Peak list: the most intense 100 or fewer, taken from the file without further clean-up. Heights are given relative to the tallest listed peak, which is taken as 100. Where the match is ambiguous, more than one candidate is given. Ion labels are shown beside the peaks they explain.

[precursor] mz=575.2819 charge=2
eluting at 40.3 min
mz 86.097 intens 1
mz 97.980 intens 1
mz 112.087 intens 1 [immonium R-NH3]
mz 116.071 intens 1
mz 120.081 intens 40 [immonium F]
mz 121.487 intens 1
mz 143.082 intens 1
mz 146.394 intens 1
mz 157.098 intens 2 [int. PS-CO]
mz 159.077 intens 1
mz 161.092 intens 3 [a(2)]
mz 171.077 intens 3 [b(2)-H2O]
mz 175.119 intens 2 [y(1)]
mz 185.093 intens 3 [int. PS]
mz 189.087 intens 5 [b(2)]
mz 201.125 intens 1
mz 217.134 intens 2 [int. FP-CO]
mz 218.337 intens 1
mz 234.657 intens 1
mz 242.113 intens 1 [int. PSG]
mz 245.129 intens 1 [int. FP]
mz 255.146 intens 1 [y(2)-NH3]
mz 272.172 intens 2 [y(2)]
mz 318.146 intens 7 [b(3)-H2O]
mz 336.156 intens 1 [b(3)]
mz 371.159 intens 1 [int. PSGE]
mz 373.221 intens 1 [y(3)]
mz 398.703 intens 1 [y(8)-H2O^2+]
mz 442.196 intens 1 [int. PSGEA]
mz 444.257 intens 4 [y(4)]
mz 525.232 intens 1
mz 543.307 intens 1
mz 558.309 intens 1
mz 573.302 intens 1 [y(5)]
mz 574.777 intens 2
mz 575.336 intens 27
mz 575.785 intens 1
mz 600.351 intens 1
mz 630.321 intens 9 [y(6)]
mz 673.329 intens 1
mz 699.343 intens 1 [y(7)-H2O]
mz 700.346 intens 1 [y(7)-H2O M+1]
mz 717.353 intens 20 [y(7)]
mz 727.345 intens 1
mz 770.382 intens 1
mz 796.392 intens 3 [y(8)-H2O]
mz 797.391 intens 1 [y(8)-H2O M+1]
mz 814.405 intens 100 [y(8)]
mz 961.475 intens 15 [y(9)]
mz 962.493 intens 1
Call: TSFPSGEATPR
Match probability: 0.99
Alternatives: none
PTMs: none
Formula: C49H76N14O18
Theoretical neutral mass: 1148.5462 Da
Explained intensity: 85%
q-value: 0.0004
From protein: Phosphatidylinositol-3,5-bisphosphate 3-phosphatase MTMR4 (MTMR4, Q9NYA4)
Protein positions: 915-925
Measured neutral mass: 1148.549 Da

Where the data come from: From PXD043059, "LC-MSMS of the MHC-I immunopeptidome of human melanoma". Organism of origin: Homo sapiens. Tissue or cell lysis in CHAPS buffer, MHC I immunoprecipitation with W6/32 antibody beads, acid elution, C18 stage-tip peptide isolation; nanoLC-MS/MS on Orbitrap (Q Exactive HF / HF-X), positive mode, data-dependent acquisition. Recorded for this sample: extract: MHC class I immunoprecipitated peptides. There was no protease digestion in this experiment.